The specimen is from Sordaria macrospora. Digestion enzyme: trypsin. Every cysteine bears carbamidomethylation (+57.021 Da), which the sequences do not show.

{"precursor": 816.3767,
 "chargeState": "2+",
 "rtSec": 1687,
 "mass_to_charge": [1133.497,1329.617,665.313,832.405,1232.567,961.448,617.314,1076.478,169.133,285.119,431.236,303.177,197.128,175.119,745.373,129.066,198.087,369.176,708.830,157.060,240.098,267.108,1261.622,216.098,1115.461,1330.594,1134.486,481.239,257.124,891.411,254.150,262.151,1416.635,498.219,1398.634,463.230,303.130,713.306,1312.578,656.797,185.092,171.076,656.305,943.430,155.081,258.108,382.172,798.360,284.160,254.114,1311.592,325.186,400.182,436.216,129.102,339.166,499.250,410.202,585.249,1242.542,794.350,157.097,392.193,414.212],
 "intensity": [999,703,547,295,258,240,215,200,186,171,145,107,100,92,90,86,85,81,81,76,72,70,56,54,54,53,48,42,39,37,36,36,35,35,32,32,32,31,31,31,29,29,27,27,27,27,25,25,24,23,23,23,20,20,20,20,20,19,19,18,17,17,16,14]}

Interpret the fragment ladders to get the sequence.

Precursor record: m/z 816.3767 | charge 2+ | neutral mass 1630.739 Da.

With water plus a proton (19.018) as the starting point, the y ladder from the C-terminus reads:
y1 175.119: +156.101 = R
y2 303.177: +128.058 = Q
y3 431.236: +128.059 = Q
y4 617.314: +186.078 = W
y5 745.373: +128.059 = Q
y6 832.405: +87.032 = S
y7 961.448: +129.043 = E
y8 1076.478: +115.030 = D
y9 1133.497: +57.019 = G
y10 1232.567: +99.070 = V
y11 1329.617: +97.050 = P
Difference between MH+ and the last y ion: 302.13 = a gap of unknown composition

b series (read from the N-terminus; start 1.007, a proton):
b(n) 129.066: +128.059 = a gap, perhaps Q, or A + G
b(n) 216.098: +87.032 = S
b(n) 303.130: +87.032 = S
b(n) 400.182: +97.052 = P
b(n) 499.250: +99.068 = V

Reading, N- to C-terminus: <128.059>SSPVGDESQWQQR (unresolved stretches are given as masses).

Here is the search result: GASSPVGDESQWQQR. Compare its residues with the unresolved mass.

GA weighs 128.059, for the gap of 128.059.
Its calculated mass is 1630.734 Da, and the precursor gives 1630.739.

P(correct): 99%
Ions assigned:
- 129.066: b2
- 129.102: int(VG-CO)
- 157.097: int(VG)
- 169.133: int(PV-CO)
- 175.119: y1
- 185.092: int(SP)
- 197.128: int(PV)
- 198.087: b3-H2O
- 216.098: b3
- 254.150: int(PVG)
- 257.124: int(QQ)
- 284.160: int(SPV)
- 285.119: b4-H2O
- 303.130: b4
- 303.177: y2
- 369.176: int(PVGD)
- 382.172: b5-H2O
- 400.182: b5
- 414.212: y3-NH3
- 431.236: y3
- 481.239: b6-H2O
- 498.219: int(PVGDE)
- 499.250: b6
- 585.249: int(PVGDES)
- 617.314: y4
- 656.305: y11-H2O 2+
- 656.797: y11-NH3 2+
- 665.313: y11 2+
- 708.830: y12 2+
- 745.373: y5
- 832.405: y6
- 943.430: y7-H2O
- 961.448: y7
- 1076.478: y8
- 1133.497: y9
- 1232.567: y10
- 1329.617: y11
- 1398.634: y12-H2O